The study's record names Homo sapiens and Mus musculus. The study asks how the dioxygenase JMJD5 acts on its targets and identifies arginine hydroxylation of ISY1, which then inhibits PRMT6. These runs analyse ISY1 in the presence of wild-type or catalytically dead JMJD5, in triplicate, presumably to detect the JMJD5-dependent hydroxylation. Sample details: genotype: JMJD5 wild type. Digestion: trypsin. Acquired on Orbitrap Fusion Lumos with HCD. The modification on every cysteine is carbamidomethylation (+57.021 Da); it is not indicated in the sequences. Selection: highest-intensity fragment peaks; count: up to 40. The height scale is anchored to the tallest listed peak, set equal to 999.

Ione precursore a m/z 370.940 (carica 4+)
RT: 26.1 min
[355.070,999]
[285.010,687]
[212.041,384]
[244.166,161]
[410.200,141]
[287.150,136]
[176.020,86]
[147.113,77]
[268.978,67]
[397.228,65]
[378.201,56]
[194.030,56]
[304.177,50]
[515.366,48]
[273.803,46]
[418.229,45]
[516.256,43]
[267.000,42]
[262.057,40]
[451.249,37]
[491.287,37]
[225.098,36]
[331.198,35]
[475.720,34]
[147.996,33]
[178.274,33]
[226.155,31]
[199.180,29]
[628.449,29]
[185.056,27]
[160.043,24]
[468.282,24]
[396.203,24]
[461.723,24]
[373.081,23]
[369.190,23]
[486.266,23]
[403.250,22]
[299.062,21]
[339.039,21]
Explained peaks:
- 147.113: y1+
- 226.155: y2-H2O+
- 244.166: y2+
- 273.803: b6+++
- 287.150: b2-NH3+
- 304.177: b2+
- 331.198: y3+
- 369.190: int(RPD)
- 410.200: b6++
- 418.229: y4+
- 475.720: b7++
- 516.256: b4+
Interpretation: FRPDM[Oxidation]RMLSSPK, fairly confident, 85%; alternatively FRPDMRM[Oxidation]LSSPK, doubtful, 10%
PTMs: oxidation on M5; Molecular formula: C63H105N19O18S2; Calculated mass: 1479.7326 Da; Backbone bonds with an ion: 8 of 11; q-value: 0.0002; Precursor neutral mass: 1479.731 Da; Residues the ladder does not order: F1-R2, P3-D4, M5-R6